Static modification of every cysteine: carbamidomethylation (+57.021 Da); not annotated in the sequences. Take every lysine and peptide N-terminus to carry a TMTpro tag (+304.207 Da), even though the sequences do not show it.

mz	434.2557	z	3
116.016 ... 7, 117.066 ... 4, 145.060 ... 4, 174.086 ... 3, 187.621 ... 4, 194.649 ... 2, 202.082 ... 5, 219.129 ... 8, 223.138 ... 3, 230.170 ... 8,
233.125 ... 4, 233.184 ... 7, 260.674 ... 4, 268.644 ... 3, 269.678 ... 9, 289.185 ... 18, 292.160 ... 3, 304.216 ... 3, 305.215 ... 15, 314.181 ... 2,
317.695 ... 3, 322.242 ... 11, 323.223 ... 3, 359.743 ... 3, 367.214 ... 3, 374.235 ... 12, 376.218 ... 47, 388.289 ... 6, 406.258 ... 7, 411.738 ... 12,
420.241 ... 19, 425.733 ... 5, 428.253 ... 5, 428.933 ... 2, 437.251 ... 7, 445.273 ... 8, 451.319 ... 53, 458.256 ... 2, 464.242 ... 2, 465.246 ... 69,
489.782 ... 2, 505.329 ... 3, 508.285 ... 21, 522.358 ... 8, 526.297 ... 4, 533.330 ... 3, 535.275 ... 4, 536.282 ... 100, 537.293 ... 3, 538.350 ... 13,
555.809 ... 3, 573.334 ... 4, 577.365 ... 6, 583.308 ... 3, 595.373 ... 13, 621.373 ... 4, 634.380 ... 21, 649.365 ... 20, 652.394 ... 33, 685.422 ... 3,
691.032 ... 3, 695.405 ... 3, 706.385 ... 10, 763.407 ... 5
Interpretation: CALGGSK
Probability: 0.99
Next best: -
Molecular formula: C43[13C]14H99N11[15N]4O16S | Monoisotopic mass: 1299.7466 Da | Precursor error: -1.0 ppm | Intensity explained: 66% | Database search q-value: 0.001 | Species: Homo sapiens
Labelled peaks: 451.319 is y1, 538.350 is y2, 269.678 is y2++, 595.373 is y3, 652.394 is y4, 465.246 is b1, 536.282 is b2, 649.365 is b3, 706.385 is b4, 763.407 is b5, 260.674 is y2-H2O++, 577.365 is y3-H2O, 289.185 is y3-H2O++, 634.380 is y4-H2O, 317.695 is y4-H2O++, 374.235 is y5-H2O++, 437.251 is a1, 508.285 is a2, 621.373 is a3, 428.253 is parent-H2O+++, 117.066 is internal GS-CO, 145.060 is internal GS, 202.082 is internal GGS, 305.215 is tag ion

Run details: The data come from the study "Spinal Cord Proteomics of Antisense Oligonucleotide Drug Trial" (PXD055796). Organism(s): Homo sapiens. Sample details: run type: fraction series; material: spinal cord tissue; extract: high-pH reversed-phase peptide fraction; fraction: 06. The proteins were cleaved with trypsin. Acquisition: HCD on Orbitrap Astral.